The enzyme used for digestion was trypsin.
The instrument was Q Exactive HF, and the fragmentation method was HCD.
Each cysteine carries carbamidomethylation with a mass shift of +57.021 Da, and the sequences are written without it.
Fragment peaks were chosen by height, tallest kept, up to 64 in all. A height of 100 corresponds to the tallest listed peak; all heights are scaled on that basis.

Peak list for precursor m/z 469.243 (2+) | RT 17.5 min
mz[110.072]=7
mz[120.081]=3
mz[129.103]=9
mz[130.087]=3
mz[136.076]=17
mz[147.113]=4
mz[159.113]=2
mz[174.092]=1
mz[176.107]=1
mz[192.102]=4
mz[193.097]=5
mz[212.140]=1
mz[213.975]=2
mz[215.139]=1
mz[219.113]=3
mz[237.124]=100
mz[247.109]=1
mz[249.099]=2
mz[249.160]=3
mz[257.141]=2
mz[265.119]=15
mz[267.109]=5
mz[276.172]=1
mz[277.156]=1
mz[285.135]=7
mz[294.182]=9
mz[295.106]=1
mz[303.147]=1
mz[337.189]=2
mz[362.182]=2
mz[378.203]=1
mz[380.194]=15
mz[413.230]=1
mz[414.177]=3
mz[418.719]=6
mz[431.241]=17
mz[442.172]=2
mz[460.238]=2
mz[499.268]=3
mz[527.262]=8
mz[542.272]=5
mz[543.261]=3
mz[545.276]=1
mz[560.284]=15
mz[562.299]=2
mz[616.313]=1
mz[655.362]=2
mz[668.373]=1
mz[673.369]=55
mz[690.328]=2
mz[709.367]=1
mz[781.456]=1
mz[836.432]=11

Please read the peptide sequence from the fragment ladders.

With m/z 469.243 and charge 2+, the precursor has a neutral mass of 936.471 Da.

Start at 19.018 (water plus a proton) and follow the y series from the C-terminus:
y1 147.113: +128.095 = K
y2 294.182: +147.069 = F
y3 431.241: +137.059 = H
y4 560.284: +129.043 = E
y5 673.369: +113.085 = L/I
y6 836.432: +163.063 = Y
Step from the last y ion to MH+: 101.05 = T

The b series goes from the N-terminus, and its starting value is a proton (1.007):
b2 265.119: +264.112 = tentatively T + Y, order unknown
b3 378.203: +113.084 = L/I

The sequence assigned to this spectrum is TYLEHFK, and its computed mass is 936.471 Da. These steps cannot tell L from I.

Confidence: 99%
Peak labels:
- imm. H, 110.072
- imm. F, 120.081
- y1-H2O, 129.103
- y1-NH3, 130.087
- imm. Y, 136.076
- y1, 147.113
- a2, 237.124
- b2-H2O, 247.109
- int. EH-H2O, 249.099
- int. HF-CO, 257.141
- b2, 265.119
- int. EH, 267.109
- y2-H2O, 276.172
- y2-NH3, 277.156
- int. HF, 285.135
- y2, 294.182
- y5^2, 337.189
- int. LEH-H2O, 362.182
- b3, 378.203
- int. LEH, 380.194
- y3-H2O, 413.230
- int. EHF, 414.177
- y6^2, 418.719
- y3, 431.241
- precursor-H2O^2, 460.238
- int. LEHF, 527.262
- y4-H2O, 542.272
- y4-NH3, 543.261
- y4, 560.284
- y5-H2O, 655.362
- y5, 673.369
- y6, 836.432